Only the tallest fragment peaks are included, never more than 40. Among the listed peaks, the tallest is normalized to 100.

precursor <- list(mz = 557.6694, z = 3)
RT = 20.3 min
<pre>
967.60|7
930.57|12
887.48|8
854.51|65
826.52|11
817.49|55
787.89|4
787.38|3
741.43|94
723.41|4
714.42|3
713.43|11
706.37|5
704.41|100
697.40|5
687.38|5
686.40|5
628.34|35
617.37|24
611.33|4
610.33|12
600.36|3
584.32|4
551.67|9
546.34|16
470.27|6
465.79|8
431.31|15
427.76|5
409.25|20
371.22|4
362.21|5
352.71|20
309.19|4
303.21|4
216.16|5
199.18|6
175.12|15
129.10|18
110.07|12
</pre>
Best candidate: VRVDGTLLLSADKKR
Reliability: secure
Alternatives: -
Modified residues: none
Elemental formula: C72H131N23O22
Mass error: +1.5 ppm
Share of listed intensity explained: 88%
Cleavages seen: 10 of 14
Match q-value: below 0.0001
Protein: Glycoside hydrolase family 31 (Amuc_1008, B2UQU9)
Order not fixed by the main ion series: V1-D4, G5-T6
Peak assignments: 704.41 y6, 741.43 b7, 854.51 b8, 817.49 y7, 628.34 b6, 617.37 y5, 352.71 y6(2+), 409.25 y7(2+), 546.34 y4, 175.12 y1, 431.31 y3, 930.57 y8, 610.33 b6-18, 713.43 a7, 826.52 a8, 551.67 prec-18(3+), 465.79 y8(2+), 967.60 b9, 470.27 b4, 362.21 b7-18(2+), 427.76 b8(2+), 686.40 y6-18, 216.16 y3(2+), 687.38 y6-17, 723.41 b7-18, 303.21 y2, 309.19 y5(2+), 371.22 b7(2+)

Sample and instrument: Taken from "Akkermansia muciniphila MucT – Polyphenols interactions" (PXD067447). This one is from Akkermansia muciniphila ATCC BAA-835. Conditions of this sample: strain: MucT (ATCC BAA-835); material: cells; medium: basal medium; treatment: vehicle control; time: 12 h. Digestion enzyme: trypsin. For these measurements the instrument was Orbitrap Exploris 480 and fragmentation was done by HCD.